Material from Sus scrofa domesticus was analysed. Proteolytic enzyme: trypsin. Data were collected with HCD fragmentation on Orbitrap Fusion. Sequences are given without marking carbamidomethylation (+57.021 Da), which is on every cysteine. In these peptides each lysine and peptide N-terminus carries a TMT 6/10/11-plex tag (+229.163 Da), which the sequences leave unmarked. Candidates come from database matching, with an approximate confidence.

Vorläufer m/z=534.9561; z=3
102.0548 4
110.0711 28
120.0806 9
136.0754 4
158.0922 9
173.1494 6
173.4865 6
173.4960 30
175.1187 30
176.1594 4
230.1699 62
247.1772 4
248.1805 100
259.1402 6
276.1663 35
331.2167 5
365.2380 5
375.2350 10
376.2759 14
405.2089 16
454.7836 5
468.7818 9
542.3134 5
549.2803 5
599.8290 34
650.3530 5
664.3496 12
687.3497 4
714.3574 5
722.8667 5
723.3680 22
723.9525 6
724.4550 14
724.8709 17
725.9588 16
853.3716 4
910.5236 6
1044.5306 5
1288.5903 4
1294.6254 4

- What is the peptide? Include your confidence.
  {"YKGEFDETR": "confident"}

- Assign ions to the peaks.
  * 230.1699 = intact tag
* 276.1663 = y2
* 599.8290 = b6++
* 175.1187 = y1
* 405.2089 = y3
* 664.3496 = b7++
* 468.7818 = b4++
* 158.0922 = y1-NH3
* 120.0806 = immonium F
* 259.1402 = y2-NH3
* 542.3134 = b5++
* 365.2380 = a1
* 136.0754 = immonium Y
* 102.0548 = immonium E
* 853.3716 = y7

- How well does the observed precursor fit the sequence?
  The mass error is +0.6 ppm, as the calculated m/z is 534.9558.